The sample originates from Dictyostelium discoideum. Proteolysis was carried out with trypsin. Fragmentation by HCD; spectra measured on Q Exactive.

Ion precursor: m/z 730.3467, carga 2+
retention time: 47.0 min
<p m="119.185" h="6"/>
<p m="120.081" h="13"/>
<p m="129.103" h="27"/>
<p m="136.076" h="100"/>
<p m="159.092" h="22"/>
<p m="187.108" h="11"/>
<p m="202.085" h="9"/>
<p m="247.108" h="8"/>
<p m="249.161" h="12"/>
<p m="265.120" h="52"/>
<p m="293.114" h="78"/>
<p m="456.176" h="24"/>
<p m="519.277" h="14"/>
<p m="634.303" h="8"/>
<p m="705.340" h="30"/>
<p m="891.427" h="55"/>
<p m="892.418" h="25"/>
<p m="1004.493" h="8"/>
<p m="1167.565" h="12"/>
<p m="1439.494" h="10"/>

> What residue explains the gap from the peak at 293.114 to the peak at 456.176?
For a gap of 163.062, the match is tyrosine (Y), with residue mass 163.063.

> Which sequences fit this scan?
YEYLWADGESVK
How sure: almost certain, 99%

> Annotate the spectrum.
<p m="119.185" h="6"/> [?]
<p m="120.081" h="13"/> [?]
<p m="129.103" h="27"/> [y1-H2O]
<p m="136.076" h="100"/> [imm. Y]
<p m="159.092" h="22"/> [imm. W]
<p m="187.108" h="11"/> [int. SV]
<p m="202.085" h="9"/> [?]
<p m="247.108" h="8"/> [?]
<p m="249.161" h="12"/> [?]
<p m="265.120" h="52"/> [a2]
<p m="293.114" h="78"/> [b2]
<p m="456.176" h="24"/> [b3]
<p m="519.277" h="14"/> [y5]
<p m="634.303" h="8"/> [y6]
<p m="705.340" h="30"/> [y7]
<p m="891.427" h="55"/> [y8]
<p m="892.418" h="25"/> [?]
<p m="1004.493" h="8"/> [?]
<p m="1167.565" h="12"/> [y10]
<p m="1439.494" h="10"/> [?]

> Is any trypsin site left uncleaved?
Missed sites: 0.

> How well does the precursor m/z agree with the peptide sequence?
The computed m/z is 730.3406; the error is therefore +8.3 ppm.